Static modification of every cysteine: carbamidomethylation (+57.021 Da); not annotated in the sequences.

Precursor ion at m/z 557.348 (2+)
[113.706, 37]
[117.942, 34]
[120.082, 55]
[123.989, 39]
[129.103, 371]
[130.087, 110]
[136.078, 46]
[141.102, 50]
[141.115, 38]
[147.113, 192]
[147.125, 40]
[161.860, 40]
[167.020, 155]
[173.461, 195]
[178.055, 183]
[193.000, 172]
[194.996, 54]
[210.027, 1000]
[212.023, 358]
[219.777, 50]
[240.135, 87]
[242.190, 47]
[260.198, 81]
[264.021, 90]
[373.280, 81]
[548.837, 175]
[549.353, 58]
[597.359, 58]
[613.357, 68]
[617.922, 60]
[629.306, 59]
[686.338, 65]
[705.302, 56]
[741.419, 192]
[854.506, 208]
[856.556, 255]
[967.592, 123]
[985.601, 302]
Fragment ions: 129.103 [y1-H2O], 130.087 [y1-NH3], 147.113 [y1], 240.135 [b2-H2O], 242.190 [y2-H2O], 260.198 [y2], 373.280 [y3], 548.837 [p-NH3^2], 613.357 [b5], 741.419 [b6], 854.506 [b7], 856.556 [y7], 967.592 [b8], 985.601 [y8]
Rank 1: KEEILQILK
Match probability: 99%
Theoretical neutral mass: 1112.6805 Da; Intensity explained: 43%; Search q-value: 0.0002; Protein: Microsomal triglyceride transfer protein large subunit (MTTP, P55157); Position in protein: 341-349; Residues the ladder does not order: E3-L5

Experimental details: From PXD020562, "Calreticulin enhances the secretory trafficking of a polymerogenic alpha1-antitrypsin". The sample derives from Homo sapiens. The sample: strain: Huh7.5; material: hepatoma cells; treatment: transfected with eYFP-ATZ; extract: GFP-Trap pull-down of eYFP-ATZ. Peptides were produced with trypsin as the protease. The method of fragmentation was HCD.